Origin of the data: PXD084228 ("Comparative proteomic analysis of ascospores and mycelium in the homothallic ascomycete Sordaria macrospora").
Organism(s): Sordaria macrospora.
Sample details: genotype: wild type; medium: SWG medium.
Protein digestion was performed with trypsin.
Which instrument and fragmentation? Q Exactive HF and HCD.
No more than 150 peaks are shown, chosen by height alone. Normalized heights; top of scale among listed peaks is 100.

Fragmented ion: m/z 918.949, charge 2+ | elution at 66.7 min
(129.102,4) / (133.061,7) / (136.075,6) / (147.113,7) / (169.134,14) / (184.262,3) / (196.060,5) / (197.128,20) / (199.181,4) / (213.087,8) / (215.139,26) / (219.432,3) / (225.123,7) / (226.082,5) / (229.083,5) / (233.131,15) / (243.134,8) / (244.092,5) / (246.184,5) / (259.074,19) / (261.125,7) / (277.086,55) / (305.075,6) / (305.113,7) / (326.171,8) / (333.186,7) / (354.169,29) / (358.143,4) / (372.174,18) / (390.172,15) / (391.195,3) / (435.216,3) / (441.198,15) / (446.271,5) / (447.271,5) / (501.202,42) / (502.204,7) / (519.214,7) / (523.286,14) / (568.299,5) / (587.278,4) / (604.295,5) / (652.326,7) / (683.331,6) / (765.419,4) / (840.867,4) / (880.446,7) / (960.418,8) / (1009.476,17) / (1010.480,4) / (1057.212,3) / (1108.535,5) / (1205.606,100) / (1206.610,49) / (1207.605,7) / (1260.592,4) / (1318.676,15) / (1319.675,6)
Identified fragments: y_1+ (147.113); y_2+ (246.184); y_4+ (523.286); y_5+ (652.326); y_6+ (765.419); y_7+ (880.446); y_8+ (1009.476); y_9+ (1108.535); y_10+ (1205.606); y_11+ (1318.676); b_2+ (243.134); b_3+ (372.174); b_4+ (519.214); y_1-H2O+ (129.102); b_2-H2O+ (225.123); b_3-H2O+ (354.169); b_4-H2O+ (501.202); b_5-CH4SO+ (568.299); a_2+ (215.139); int(PV-CO) (169.134); int(PV) (197.128); int(EN-H2O) (226.082); int(M(+15.99)L-CO) (233.131); int(EN) (244.092); int(EM(+15.99)-H2O) (259.074); int(M(+15.99)L) (261.125); int(EM(+15.99)) (277.086); int(PVE) (326.171); int(LEM(+15.99)) (390.172); int(PVED) (441.198); imm(Y) (136.075); b_4-H2O+ iso1 (502.204); y_8+ iso1 (1010.480); y_10+ iso1 (1206.610); y_10+ iso2 (1207.605); y_11+ iso1 (1319.675)
Top hit: ELEM(+15.99)LPVEDIENYVK
Probability correct: 0.99
Modified residues: oxidation on M4; Calculated monoisotopic mass: 1835.8863 Da; Backbone bonds with an ion: 12 of 14; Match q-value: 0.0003; Organism: Sordaria macrospora; Observed mass: 1835.883 Da; Order taken from the database: E1-L2, N12-Y13